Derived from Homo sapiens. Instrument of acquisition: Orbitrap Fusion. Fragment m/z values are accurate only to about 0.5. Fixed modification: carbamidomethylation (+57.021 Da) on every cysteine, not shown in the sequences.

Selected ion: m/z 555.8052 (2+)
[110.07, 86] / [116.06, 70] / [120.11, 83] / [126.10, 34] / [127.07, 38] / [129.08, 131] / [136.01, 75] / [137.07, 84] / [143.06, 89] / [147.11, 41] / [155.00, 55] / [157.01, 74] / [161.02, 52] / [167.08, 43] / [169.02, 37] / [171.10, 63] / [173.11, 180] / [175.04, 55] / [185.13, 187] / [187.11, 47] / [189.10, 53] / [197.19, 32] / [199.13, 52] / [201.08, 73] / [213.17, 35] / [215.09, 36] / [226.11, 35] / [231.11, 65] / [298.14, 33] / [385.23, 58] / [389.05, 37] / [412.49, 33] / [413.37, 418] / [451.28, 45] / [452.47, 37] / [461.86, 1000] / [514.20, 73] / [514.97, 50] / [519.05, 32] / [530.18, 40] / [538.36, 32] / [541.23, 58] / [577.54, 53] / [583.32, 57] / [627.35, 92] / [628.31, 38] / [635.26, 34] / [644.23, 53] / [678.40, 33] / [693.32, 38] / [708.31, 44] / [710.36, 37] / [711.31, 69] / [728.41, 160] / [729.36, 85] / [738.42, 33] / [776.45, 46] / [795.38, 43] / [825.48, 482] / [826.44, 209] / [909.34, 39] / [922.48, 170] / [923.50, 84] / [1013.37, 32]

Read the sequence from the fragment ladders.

The precursor's neutral mass is 1109.596 Da, given m/z 555.8052 and charge 2+.

In the y series, reading runs from the C-terminus and begins at water plus a proton (19.018):
y? 185.13: +166.11 = an unresolved gap
y? 385.23: +200.10 = a gap that could be A + E, or L/I + S, or T + V
y? 514.20: +128.97 = E
y? 627.35: +113.15 = L/I
y? 728.41: +101.06 = T
y? 825.48: +97.07 = P
y? 922.48: +97.00 = P
Going from the last y ion to the whole peptide (MH+): 188.12 = a gap that could be G + M, or S + T

Combined: <gap 188.12>PPTLE<gap 200.10><gap 166.11>. These steps give only the mass of each gap. L = Leu or Ile.

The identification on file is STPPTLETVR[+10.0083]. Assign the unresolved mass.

- ST: calculated 188.080, observed 188.12
- TV: calculated 200.116, observed 200.10
- R[+10.0083]: calculated 166.109, observed 166.11
Calculated mass 1109.596 Da; observed 1109.596 Da.

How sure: very high
Ions assigned: 161.02 (a2); 167.08 (y1-18); 171.10 (b2-18); 185.13 (y1); 189.10 (b2); 385.23 (y3); 413.37 (y7^2); 461.86 (y8^2); 514.20 (y4); 627.35 (y5); 628.31 (y5 M+1); 708.31 (b7-18); 710.36 (y6-18); 728.41 (y6); 729.36 (y6 M+1); 825.48 (y7); 826.44 (y7 M+1); 922.48 (y8); 923.50 (y8 M+1)